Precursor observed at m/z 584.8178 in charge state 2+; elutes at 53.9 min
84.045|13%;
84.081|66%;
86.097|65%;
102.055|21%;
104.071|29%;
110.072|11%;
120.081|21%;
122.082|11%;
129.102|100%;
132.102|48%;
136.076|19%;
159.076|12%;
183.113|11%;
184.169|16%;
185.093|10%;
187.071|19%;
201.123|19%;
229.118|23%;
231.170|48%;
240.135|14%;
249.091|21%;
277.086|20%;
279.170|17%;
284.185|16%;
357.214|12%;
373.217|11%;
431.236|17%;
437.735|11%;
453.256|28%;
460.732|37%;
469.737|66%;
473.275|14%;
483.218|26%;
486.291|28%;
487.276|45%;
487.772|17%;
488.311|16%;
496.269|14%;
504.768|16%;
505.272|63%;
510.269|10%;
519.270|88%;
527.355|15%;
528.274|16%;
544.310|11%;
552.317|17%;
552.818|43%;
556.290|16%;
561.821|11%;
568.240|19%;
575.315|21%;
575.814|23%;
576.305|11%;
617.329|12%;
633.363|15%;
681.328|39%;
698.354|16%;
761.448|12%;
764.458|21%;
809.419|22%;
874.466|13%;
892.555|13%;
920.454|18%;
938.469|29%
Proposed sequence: M[Oxidation]EKYLKEVL
Est. probability: 99%
Elemental formula: C53H89N11O16S
Monoisotopic mass: 1167.6209 Da
Mass error: +0.1 ppm
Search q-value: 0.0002
Source protein: Choline kinase alpha (CHKA, P35790)
Observed mass: 1167.621 Da
Explained peaks:
519.27,b8²⁺
84.08,K-NH3 immonium
469.74,b7²⁺
86.10,L/I immonium
132.10,y1
231.17,y2
552.82,p-CH4SO²⁺
681.33,b5
460.73,b7-H2O²⁺
938.47,b7
229.12,EV internal
575.81,p-H2O²⁺
809.42,b6
102.06,E immonium
249.09,a2
764.46,y6
277.09,b2
568.24,b4
201.12,EV-CO internal
136.08,Y immonium
920.45,b7-H2O
488.31,y4
84.05,E-H2O immonium
892.56,y7
874.47,b7-CH4SO
617.33,b5-CH4SO
357.21,KEV internal
576.31,p-NH3²⁺
510.27,b8-H2O²⁺

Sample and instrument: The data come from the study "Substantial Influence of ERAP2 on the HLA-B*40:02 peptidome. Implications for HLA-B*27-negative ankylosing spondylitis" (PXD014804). The specimen is from Homo sapiens. Conditions of this sample: strain: HMy2.C1R transfected with HLA-B*40:02; material: B lymphoblastoid cells; extract: HLA class I-bound peptides (W6/32 immunoaffinity, acid elution). Proteolytic digestion was not part of the sample preparation. MS2 spectra: HCD, acquired on Q Exactive.